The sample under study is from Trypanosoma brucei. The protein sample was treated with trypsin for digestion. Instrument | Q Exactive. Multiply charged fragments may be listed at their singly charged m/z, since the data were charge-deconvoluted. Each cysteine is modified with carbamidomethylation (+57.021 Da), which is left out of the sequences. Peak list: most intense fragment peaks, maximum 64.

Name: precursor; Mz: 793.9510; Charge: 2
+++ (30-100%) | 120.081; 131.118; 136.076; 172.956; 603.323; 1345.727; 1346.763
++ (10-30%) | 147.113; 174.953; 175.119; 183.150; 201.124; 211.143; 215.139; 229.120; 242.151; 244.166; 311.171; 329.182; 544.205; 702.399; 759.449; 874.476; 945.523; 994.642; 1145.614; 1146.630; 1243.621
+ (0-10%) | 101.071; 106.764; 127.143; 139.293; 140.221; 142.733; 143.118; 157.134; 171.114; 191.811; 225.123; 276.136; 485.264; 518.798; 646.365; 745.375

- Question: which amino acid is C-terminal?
  The residue is arginine (R).

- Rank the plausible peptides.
    IQSLTVADLLNMLR (99%)

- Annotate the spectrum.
  101.071 (immonium Q); 175.119 (y1); 225.123 (b2-NH3); 242.151 (b2); 311.171 (b3-H2O); 329.182 (b3); 646.365 (y5); 759.449 (y6); 874.476 (y7); 945.523 (y8); 1145.614 (y10); 1345.727 (y12)